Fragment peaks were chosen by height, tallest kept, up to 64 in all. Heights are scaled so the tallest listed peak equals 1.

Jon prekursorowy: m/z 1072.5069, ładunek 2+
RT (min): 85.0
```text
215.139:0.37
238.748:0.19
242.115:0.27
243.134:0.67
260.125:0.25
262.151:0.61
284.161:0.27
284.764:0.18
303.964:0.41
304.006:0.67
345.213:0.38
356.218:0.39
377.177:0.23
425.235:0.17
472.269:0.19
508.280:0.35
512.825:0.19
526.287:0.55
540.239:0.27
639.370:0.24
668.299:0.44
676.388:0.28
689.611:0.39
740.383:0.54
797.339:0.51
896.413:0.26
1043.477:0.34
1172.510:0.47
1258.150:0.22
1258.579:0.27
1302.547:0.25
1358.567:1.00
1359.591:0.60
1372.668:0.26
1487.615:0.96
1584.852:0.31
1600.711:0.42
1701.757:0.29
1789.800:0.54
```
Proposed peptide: EIISTIEGEEFVEQYDSR
Certainty: firm, 99%
Mods: none
Elemental formula: C93H142N22O36
Error: +1.6 ppm
Bond coverage: 14 of 17
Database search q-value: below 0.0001
Taxon: Bos taurus
Peak labels: 262.151 -> y2 +SR, 377.177 -> y3 +D, 540.239 -> y4 +Y, 668.299 -> y5 +Q, 797.339 -> y6 +E, 896.413 -> y7 +V, 1043.477 -> y8 +F, 1172.510 -> y9 +E, 1358.567 -> y11 +GE, 1487.615 -> y12 +E, 1600.711 -> y13 +I, 1701.757 -> y14 +T, 243.134 -> b2 +EI, 356.218 -> b3 +I, 425.235 -> b4-H2O, 526.287 -> b5-H2O, 639.370 -> b6-H2O, 215.139 -> a2

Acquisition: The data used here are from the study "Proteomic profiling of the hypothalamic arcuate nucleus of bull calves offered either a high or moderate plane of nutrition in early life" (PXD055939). Sample source (organism): Bos taurus. Experimental condition: material: hypothalamic arcuate nucleus. Peptides were produced with trypsin as the protease. Data were collected with HCD fragmentation on Q Exactive HF.